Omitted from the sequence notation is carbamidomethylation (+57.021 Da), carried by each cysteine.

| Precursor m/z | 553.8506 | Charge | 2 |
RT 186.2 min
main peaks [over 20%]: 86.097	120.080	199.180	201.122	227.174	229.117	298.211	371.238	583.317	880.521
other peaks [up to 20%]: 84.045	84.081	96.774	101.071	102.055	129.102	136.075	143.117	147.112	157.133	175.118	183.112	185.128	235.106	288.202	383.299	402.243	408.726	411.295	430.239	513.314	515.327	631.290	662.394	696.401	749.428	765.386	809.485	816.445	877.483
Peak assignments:
  175.118 y(1) +R
  371.238 y(3) +PV
  583.317 y(5) +PD
  696.401 y(6) +L
  809.485 y(7) +L
  880.521 y(8) +A
  227.174 b(2) +LL
  298.211 b(3) +A
  411.295 b(4) +L
  199.180 a(2)
  383.299 a(4)
  157.133 internal LA-CO
  185.128 internal LA
  86.097 imm(L/I)
Peptide: LLALLPDPVR
Estimated confidence: 99%
Modifications: none
Molecular formula: C52H91N13O13
Calculated monoisotopic mass: 1105.6859 Da
Mass error: +0.6 ppm
Bonds covered: 6 of 9
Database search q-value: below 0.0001
Stretches of unproven order: P6-D7, P8-V9

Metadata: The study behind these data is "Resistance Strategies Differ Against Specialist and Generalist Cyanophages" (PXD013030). Digestion: trypsin. Acquisition details: instrument Q Exactive, fragmentation HCD.